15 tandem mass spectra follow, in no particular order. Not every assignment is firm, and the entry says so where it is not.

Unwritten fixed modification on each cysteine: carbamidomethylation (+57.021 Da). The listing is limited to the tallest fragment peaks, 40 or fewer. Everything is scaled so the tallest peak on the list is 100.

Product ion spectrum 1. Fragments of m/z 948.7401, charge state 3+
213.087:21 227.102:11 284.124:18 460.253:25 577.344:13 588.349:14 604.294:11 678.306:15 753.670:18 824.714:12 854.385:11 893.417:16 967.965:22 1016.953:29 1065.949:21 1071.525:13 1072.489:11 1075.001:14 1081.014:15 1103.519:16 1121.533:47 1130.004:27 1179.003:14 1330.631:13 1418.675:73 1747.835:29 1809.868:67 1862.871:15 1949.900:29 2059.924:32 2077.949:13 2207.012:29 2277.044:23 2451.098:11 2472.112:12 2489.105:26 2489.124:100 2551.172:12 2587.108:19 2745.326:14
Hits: {"ADAPDAGAQSDSELPSYHQNDVS(ph)LDR(+6)": "very likely, 90%"}
Fragment annotation:
y23: 2587.108
y5-H3PO4: 577.344
y9-H3PO4: 1071.525
y12-H3PO4: 1418.675
y15-H3PO4: 1747.835
y16-H3PO4: 1862.871
y17-H3PO4: 1949.900
y18-H3PO4: 2077.949
y19-H3PO4++: 1075.001
y20-H3PO4++: 1103.519
y21-H3PO4: 2277.044
y21-H2O++: 1179.003
y23-H3PO4: 2489.124
b24-H3PO4: 2451.098
internal PD: 213.087
internal DAP: 284.124

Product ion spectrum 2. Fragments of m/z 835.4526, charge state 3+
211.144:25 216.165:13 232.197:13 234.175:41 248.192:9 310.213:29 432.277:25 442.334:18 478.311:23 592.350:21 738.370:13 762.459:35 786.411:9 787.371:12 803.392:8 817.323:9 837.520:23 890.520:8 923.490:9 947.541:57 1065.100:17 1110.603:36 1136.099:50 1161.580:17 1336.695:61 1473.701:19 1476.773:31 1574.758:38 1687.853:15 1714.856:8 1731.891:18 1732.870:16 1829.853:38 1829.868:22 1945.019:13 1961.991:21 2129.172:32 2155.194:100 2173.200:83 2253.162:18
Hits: {"TK(+4)PIVK(+4)PQTS(ph)PEYGQGINPISR(+6)": "very likely, 85%", "TK(+4)PIVK(+4)PQT(ph)SPEYGQGINPISR(+6)": "long shot, 5%"}
Fragment annotation (best match):
y4: 478.311
y5: 592.350
y7: 762.459
y8: 890.520
y9: 947.541
y10: 1110.603
y12: 1336.695
y16: 1829.853
y17: 1961.991
y20++: 1136.099
b2: 234.175
y16-H3PO4: 1731.891
y20-H3PO4: 2173.200
y20-H2O: 2253.162
b2-H2O: 216.165
internal PI: 211.144
internal VK(+4): 232.197
internal PIV: 310.213
internal K(+4)PIV: 442.334

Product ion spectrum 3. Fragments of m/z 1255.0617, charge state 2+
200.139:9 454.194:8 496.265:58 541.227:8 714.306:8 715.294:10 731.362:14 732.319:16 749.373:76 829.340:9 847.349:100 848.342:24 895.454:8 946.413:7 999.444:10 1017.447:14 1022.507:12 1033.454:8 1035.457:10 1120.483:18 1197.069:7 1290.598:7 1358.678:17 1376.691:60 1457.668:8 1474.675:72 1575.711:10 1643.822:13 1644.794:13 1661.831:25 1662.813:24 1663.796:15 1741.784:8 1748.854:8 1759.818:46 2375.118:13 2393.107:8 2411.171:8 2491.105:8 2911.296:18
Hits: {"QVSSSSSSPSTPSGLSSVPSS(ph)PMSR(+6)": "likely, 80%", "QVSSSSSSPSTPSGLSSVPS(ph)SPMSR(+6)": "long shot, 5%"}
Fragment annotation (best match):
y4: 496.265
y7: 847.349
y8: 946.413
y9: 1033.454
y10: 1120.483
y12: 1290.598
y14: 1474.675
y15: 1575.711
b11: 1035.457
b18: 1662.813
b19: 1759.818
y7-H3PO4: 749.373
y7-H2O: 829.340
y10-H3PO4: 1022.507
y14-H3PO4: 1376.691
y14-NH3: 1457.668
y17-H3PO4: 1661.831
y17-H2O: 1741.784
y18-H3PO4: 1748.854
b8-H2O: 732.319
b11-H2O: 1017.447
b18-H2O: 1644.794
a2: 200.139

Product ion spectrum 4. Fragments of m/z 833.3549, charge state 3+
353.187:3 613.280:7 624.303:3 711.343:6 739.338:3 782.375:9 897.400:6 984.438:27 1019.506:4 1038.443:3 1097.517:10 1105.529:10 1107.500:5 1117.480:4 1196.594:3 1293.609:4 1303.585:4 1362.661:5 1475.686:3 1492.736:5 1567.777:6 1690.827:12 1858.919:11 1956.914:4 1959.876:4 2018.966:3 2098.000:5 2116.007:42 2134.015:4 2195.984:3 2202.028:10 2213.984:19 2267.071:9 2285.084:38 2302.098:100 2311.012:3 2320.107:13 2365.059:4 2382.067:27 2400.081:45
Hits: {"VSPCHS(ph)R(+6)QPS(ph)VISDASAAEGDR(+6)": "toss-up, 55%", "VS(ph)PCHSR(+6)QPS(ph)VISDASAAEGDR(+6)": "long shot, 35%"}
Fragment annotation (best match):
y3: 353.187
y6: 624.303
y7: 711.343
y8: 782.375
y9: 897.400
y10: 984.438
y11: 1097.517
y12: 1196.594
b8: 1038.443
y14-H3PO4: 1362.661
y18-H3PO4: 1956.914
y20-H3PO4: 2213.984
y20-H3PO4++: 1107.500
b9-H2O: 1117.480
b11-H3PO4: 1303.585

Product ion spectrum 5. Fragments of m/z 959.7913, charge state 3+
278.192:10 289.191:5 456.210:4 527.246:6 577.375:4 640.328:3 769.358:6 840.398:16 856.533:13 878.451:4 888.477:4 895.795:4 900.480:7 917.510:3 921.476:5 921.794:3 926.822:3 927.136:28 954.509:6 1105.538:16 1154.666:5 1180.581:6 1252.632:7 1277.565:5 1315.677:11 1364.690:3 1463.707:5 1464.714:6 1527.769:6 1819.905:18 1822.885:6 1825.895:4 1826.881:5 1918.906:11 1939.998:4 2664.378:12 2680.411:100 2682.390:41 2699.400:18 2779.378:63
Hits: {"R(+6)DFTNEAPPAPLPDASAS(ph)PLS(ph)PHR(+6)R(+6)": "likely, 80%", "R(+6)DFTNEAPPAPLPDAS(ph)ASPLS(ph)PHR(+6)R(+6)": "long shot, 5%"}
Fragment annotation (best match):
y4: 577.375
y4++: 289.191
y7: 954.509
b6: 769.358
b7: 840.398
b10: 1105.538
b12: 1315.677
b14: 1527.769
y7-H3PO4: 856.533
y11-H3PO4: 1252.632
y13-H3PO4: 1464.714
y18-H3PO4: 1939.998
b18-H3PO4: 1825.895
precursor-H3PO4+++: 927.136

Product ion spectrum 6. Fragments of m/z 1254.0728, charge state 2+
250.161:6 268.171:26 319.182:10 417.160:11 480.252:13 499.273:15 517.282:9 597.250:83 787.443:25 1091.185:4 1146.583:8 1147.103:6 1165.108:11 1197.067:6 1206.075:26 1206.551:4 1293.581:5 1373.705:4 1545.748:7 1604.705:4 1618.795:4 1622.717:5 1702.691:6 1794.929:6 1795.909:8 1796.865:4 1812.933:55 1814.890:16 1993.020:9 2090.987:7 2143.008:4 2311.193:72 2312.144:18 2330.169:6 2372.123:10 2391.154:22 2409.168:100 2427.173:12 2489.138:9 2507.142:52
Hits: {"SR(+6)S(ph)PT(ph)PPSSAGLGSNSAPPIPDSR(+6)": "likely, 75%", "S(ph)R(+6)SPT(ph)PPSSAGLGSNSAPPIPDSR(+6)": "long shot, 5%"}
Fragment annotation (best match):
y2: 268.171
y4: 480.252
y7: 787.443
y11: 1146.583
y14: 1373.705
y17: 1618.795
y19: 1812.933
y21: 2090.987
b2: 250.161
b3: 417.160
y19-H2O: 1794.929
y19-NH3: 1795.909
y21-H3PO4: 1993.020
b3-H3PO4: 319.182
b5-H3PO4: 597.250
b12-H3PO4: 1206.551
b17-H3PO4: 1622.717
b17-H2O: 1702.691
precursor: 2507.142

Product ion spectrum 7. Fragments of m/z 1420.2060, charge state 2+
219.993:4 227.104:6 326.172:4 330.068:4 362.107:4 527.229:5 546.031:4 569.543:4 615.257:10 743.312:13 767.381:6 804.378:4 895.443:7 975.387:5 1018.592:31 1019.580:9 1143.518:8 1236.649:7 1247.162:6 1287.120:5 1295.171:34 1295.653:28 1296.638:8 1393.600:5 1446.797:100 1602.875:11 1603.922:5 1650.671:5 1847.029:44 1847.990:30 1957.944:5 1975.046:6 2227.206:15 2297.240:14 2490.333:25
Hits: {"YSPPS(ph)PGVQPFGVPLSMPPVMAAALSR(+6)": "likely, 65%", "YS(ph)PPSPGVQPFGVPLSMPPVMAAALSR(+6)": "long shot, 20%"}
Fragment annotation (best match):
y10: 1018.592
y12: 1236.649
y14: 1446.797
y16: 1602.875
y18: 1847.029
y19: 1975.046
y25++: 1295.171
b13: 1393.600
y23-H3PO4: 2297.240
b8-H3PO4: 767.381
b9-H3PO4: 895.443
b9-H2O: 975.387
b13-H3PO4: 1295.653
internal PPS(ph)PGV: 615.257

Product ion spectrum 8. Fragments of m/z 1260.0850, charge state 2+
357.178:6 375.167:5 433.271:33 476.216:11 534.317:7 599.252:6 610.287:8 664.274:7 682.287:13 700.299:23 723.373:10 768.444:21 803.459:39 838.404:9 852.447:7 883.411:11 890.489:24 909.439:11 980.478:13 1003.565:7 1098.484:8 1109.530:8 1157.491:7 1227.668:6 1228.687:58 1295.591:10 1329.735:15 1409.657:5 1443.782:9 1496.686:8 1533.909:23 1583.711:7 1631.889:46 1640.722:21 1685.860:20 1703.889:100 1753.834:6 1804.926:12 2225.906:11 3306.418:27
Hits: {"S(ph)SSLEMTPYNTPQLSPATTPANK(+4)": "toss-up, 45%", "SSS(ph)LEMTPYNTPQLSPATTPANK(+4)": "long shot, 25%", "SS(ph)SLEMTPYNTPQLSPATTPANK(+4)": "long shot, 20%", "SSSLEMT(ph)PYNTPQLSPATTPANK(+4)": "long shot, 5%"}
Fragment annotation (best match):
y4: 433.271
y5: 534.317
y8: 803.459
y9: 890.489
y10: 1003.565
y12: 1228.687
y13: 1329.735
y14: 1443.782
y16: 1703.889
y16++: 852.447
y17: 1804.926
y16-H2O: 1685.860
b4-H3PO4: 357.178
internal PYN: 375.167
internal TPYN: 476.216

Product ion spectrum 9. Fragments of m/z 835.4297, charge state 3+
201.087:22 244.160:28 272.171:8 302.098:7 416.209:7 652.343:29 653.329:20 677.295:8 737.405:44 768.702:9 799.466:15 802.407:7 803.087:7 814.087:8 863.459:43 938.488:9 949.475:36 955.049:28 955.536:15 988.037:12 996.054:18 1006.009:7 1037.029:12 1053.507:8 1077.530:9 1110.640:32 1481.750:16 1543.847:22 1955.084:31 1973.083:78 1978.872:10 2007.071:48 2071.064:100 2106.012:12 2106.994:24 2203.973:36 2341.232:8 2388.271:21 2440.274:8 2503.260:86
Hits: {"GDEK(+4)PVASVR(+6)PVQST(ph)PIPM(ox)MPR(+6)": "long shot, 35%", "GDEK(+4)PVASVR(+6)PVQS(ph)TPIPMM(ox)PR(+6)": "long shot, 10%", "GDEK(+4)PVASVR(+6)PVQS(ph)TPIPM(ox)MPR(+6)": "long shot, 10%"}
Fragment annotation (best match):
y5: 653.329
y7: 863.459
y18: 2071.064
b3: 302.098
y18-H3PO4: 1973.083
y18-CH4SO: 2007.071
b4-H2O: 416.209
b15-H3PO4: 1543.847

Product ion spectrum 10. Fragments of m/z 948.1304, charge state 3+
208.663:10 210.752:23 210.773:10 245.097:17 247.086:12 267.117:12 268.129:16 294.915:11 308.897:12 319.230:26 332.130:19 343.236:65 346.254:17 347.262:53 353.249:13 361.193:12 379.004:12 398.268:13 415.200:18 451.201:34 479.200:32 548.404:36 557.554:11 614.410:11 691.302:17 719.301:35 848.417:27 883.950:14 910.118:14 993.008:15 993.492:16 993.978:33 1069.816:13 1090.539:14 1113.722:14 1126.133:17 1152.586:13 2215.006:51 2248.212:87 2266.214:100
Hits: {"SPM(ox)FPALGEASS(ph)DDDLFQSAK(+4)PK(+4)PAK(+4)": "long shot, 30%", "SPM(ox)FPALGEAS(ph)SDDDLFQSAK(+4)PK(+4)PAK(+4)": "long shot, 25%"}
Fragment annotation (best match):
y3: 319.230
y5: 548.404
y10: 1113.722
b3: 332.130
b4: 479.200
y22-H3PO4: 2266.214
b3-CH4SO: 268.129
b4-CH4SO: 415.200
a4: 451.201

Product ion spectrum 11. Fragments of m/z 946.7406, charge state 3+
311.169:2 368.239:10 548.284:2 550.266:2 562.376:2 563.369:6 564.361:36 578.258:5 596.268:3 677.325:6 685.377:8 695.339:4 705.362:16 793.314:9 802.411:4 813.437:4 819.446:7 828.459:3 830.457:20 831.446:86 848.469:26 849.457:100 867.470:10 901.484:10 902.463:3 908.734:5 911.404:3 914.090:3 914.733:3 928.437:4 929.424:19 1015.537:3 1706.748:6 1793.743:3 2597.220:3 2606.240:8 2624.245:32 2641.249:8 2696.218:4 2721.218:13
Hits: {"R(+6)PTETNPVTS(ph)NS(ph)DEECNETVK(+4)EK(+4)": "long shot, 20%", "R(+6)PTETNPVT(ph)SNS(ph)DEECNETVK(+4)EK(+4)": "long shot, 20%", "R(+6)PTETNPVT(ph)S(ph)NSDEECNETVK(+4)EK(+4)": "long shot, 15%"}
Fragment annotation (best match):
y8: 1015.537
b6: 705.362
b7: 802.411
b8: 901.484
precursor-H3PO4+++: 914.090

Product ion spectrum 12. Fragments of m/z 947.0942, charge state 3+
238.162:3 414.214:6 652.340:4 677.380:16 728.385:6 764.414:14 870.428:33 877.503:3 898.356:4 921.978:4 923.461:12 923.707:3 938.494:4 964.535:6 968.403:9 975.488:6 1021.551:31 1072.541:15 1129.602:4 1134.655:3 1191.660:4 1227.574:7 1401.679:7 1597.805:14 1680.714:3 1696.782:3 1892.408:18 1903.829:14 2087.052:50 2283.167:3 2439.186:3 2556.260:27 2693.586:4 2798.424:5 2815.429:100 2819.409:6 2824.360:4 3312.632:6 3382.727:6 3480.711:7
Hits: {"S(ph)SQGTESGK(+4)DSEQENGLGSLSPSDLNK(+4)": "long shot, 15%", "SSQGT(ph)ESGK(+4)DSEQENGLGSLSPSDLNK(+4)": "long shot, 10%", "SSQGTESGK(+4)DS(ph)EQENGLGSLSPSDLNK(+4)": "long shot, 10%", "SS(ph)QGTESGK(+4)DSEQENGLGSLSPSDLNK(+4)": "long shot, 10%"}
Fragment annotation (best match):
y6: 677.380
y7: 764.414
y8: 877.503
y9: 964.535
y10: 1021.551
y11: 1134.655
y12: 1191.660
y24-H2O: 2439.186

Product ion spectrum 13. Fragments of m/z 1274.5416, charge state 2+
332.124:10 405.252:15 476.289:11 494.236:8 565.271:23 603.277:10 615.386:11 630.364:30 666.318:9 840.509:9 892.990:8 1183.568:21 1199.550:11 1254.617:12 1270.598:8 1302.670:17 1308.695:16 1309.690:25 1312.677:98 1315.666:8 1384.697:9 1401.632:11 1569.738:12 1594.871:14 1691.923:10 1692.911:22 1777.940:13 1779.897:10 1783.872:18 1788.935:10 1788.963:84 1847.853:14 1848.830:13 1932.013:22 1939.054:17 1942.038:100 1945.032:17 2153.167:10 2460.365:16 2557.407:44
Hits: {"DSFIGT(ph)PYWM(ox)APEVVMCETSK(+4)": "toss-up, 45%", "DS(ph)FIGTPYWM(ox)APEVVMCETSK(+4)": "long shot, 5%"}
Fragment annotation (best match):
y10: 1183.568
y11: 1254.617
y12: 1401.632
y15: 1847.853
b3-H2O: 332.124
b6-H3PO4: 603.277

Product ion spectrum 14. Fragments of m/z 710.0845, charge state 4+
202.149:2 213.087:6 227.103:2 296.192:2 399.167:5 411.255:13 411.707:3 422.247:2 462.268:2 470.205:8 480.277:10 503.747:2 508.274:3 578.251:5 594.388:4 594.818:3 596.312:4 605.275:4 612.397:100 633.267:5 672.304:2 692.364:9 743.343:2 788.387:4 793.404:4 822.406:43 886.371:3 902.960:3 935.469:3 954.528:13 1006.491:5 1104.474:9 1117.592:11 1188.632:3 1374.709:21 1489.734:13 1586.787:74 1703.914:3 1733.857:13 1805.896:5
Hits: {"MK(+4)T(ph)PADTGFAFPDWAYK(+4)PESSPGSR(+6)": "toss-up, 55%", "MK(+4)TPADT(ph)GFAFPDWAYK(+4)PESSPGSR(+6)": "toss-up, 45%"}
Fragment annotation (best match):
y4: 422.247
y6: 596.312
y8: 822.406
y8++: 411.707
y9: 954.528
y10: 1117.592
y11: 1188.632
y11++: 594.818
y12: 1374.709
y13: 1489.734
y14: 1586.787
y15: 1733.857
y16++: 902.960
b8: 886.371
b10: 1104.474
b8-H3PO4: 788.387
b9-H3PO4: 935.469
b10-H3PO4: 1006.491
internal PD: 213.087
internal PE: 227.103
internal YK(+4): 296.192
internal PDW: 399.167
internal PDWA: 470.205
internal PDWAY: 633.267

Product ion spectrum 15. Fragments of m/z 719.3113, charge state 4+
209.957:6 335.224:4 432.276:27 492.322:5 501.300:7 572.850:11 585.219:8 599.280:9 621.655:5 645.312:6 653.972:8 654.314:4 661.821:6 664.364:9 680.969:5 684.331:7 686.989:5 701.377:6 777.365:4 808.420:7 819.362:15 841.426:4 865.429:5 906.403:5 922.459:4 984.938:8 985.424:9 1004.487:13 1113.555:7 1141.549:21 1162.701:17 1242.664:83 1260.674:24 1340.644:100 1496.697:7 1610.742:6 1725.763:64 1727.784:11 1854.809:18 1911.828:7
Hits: {"TEDR(+6)HPVYHPEEGGDEGGSGYS(ph)PPSK(+4)": "near certain, 99%"}
Fragment annotation:
y3: 335.224
y4: 432.276
y5: 599.280
y7: 819.362
y8: 906.403
b5: 645.312
b7: 841.426
b8: 1004.487
b9: 1141.549
b11++: 684.331
b12: 1496.697
b13++: 777.365
b14: 1610.742
b15: 1725.763
b16: 1854.809
b17: 1911.828
b18++: 984.938
y5-H3PO4: 501.300
y6-H3PO4: 664.364
y8-H3PO4: 808.420
y9-H3PO4: 865.429
y10-H3PO4: 922.459
a9: 1113.555
internal PEEGGD: 585.219

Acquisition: organism=Homo sapiens. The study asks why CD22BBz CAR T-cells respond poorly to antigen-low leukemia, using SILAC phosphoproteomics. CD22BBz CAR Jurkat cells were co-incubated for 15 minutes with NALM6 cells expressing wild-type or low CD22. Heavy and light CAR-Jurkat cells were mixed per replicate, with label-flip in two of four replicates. Digestion: trypsin. Acquired on Q Exactive HF-X. Processing: isotope clusters collapsed and converted to charge 1; other peaks left as measured.